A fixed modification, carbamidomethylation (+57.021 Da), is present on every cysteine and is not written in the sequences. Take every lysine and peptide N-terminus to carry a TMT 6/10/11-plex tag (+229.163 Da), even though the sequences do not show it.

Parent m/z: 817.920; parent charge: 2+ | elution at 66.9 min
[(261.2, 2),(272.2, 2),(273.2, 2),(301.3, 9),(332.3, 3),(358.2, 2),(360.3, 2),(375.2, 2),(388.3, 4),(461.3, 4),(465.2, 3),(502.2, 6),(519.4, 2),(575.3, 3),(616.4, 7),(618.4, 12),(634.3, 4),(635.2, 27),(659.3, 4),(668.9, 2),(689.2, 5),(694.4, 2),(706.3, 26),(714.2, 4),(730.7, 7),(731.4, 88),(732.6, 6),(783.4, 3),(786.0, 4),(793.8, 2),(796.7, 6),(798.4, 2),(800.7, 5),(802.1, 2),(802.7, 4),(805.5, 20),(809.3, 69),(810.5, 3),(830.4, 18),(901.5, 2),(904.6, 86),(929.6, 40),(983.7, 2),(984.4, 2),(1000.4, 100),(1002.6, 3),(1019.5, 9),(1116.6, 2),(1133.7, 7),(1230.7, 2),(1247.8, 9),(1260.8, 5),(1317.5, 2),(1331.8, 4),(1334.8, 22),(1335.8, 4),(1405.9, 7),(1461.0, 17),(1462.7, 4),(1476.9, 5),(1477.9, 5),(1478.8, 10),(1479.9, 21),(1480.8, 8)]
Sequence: ASNNDVVAPYAQ(+0.98)R
Confidence in the match: 0.99
Lower-ranked matches: nothing close
Molecular formula: C67[13C]4H112N19[15N]O24; Calculated mass: 1633.8263 Da; Matched intensity: 81%; Backbone bonds with an ion: 11 of 12; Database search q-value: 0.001; Order taken from the database: P9-Y10
Assigned peaks: 1000.4 -> b8+, 731.4 -> b5+, 904.6 -> y8+, 809.3 -> parent-H2O++, 929.6 -> b7+, 635.2 -> y5+, 706.3 -> y6+, 1334.8 -> y12+, 805.5 -> y7+, 830.4 -> b6+, 1461.0 -> b12+, 618.4 -> y5-NH3+, 1019.5 -> y9+, 301.3 -> b1+, 1247.8 -> y11+, 616.4 -> b4+, 1133.7 -> y10+, 502.2 -> b3+, 732.6 -> b5+ isotope, 1260.8 -> b10+, 388.3 -> b2+, 1335.8 -> y12+ isotope, 1331.8 -> b11+, 1002.6 -> y9-NH3+, 983.7 -> b8-NH3+, 1317.5 -> y12-NH3+, 360.3 -> a2+, 375.2 -> y3+, 358.2 -> y3-NH3+, 1116.6 -> y10-NH3+

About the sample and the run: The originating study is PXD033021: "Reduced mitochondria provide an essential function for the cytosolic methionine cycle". The material is from Paratrimastix pyriformis. The digest was prepared with trypsin. The instrument was Orbitrap Fusion, and the fragmentation method was CID. The fragment scans are low resolution (about ±0.5 m/z).